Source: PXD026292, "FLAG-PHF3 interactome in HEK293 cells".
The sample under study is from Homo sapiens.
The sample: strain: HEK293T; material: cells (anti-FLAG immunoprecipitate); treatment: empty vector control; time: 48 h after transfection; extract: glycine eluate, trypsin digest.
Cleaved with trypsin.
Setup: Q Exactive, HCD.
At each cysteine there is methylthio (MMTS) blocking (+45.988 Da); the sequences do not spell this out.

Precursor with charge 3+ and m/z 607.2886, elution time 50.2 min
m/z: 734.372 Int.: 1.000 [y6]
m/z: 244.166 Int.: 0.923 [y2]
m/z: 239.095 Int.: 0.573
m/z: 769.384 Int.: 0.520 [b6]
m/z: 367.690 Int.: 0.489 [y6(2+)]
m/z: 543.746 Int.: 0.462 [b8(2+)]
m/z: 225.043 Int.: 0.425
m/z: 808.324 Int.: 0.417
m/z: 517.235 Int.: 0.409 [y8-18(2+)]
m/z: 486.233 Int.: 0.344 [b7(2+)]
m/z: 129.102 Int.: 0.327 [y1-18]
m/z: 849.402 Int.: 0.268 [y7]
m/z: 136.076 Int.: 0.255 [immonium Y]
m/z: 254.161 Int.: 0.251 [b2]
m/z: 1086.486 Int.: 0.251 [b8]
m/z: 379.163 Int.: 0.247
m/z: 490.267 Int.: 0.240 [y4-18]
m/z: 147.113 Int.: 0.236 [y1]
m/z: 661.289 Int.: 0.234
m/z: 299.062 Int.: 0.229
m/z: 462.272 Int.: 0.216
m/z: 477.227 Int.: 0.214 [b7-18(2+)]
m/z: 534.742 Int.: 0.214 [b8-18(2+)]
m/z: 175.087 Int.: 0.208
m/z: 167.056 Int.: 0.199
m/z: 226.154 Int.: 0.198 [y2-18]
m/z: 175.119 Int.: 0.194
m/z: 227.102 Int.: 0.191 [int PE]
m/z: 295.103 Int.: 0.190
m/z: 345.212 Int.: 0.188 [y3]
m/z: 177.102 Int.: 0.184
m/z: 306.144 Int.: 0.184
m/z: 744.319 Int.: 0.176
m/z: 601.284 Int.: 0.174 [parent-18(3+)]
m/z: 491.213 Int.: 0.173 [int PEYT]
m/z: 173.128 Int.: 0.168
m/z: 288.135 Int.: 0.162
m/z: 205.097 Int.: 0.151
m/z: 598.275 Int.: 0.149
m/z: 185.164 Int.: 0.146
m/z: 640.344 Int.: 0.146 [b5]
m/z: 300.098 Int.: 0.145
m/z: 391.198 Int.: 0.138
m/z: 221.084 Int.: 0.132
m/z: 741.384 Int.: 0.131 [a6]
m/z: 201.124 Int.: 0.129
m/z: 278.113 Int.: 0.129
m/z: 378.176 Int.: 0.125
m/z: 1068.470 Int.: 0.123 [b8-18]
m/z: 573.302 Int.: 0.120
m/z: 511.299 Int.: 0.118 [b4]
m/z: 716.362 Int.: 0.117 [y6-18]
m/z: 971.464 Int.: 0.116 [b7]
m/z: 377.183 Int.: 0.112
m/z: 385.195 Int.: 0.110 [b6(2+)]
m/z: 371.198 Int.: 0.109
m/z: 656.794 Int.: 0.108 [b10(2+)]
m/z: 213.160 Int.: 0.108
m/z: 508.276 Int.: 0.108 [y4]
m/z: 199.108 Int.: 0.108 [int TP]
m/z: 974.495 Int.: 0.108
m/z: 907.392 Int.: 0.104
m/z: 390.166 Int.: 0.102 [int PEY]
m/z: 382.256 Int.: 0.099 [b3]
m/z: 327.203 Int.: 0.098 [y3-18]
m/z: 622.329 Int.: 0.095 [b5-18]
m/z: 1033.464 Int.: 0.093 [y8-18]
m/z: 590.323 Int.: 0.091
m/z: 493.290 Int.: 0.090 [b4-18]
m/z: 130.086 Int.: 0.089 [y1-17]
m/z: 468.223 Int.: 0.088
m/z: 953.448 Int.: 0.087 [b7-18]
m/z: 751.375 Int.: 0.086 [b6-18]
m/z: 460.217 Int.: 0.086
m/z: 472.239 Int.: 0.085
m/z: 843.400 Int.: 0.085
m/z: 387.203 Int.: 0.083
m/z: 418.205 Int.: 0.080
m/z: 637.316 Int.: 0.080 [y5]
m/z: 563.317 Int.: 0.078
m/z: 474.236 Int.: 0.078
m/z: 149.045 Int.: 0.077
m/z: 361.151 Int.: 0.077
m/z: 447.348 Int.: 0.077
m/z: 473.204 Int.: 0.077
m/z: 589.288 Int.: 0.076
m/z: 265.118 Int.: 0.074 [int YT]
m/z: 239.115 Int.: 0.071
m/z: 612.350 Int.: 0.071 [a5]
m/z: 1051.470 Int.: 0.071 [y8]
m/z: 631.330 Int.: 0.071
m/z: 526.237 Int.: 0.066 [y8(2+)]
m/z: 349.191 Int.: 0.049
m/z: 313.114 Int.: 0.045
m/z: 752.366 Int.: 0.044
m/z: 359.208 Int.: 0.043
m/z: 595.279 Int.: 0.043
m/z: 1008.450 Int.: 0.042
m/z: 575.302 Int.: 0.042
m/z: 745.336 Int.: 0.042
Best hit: RPKEEEW[+15.9949]DPEYTPK
Confidence: 0.90
Chemical formula: C81H118N20O28
Calculated monoisotopic mass: 1818.8424 Da
Error: +0.8 ppm
Share of listed intensity explained: 56%
Bond coverage: 12 of 13
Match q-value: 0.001
Species: Homo sapiens
Neutral mass: 1818.844 Da
Order not shown by the fragments: R1-P2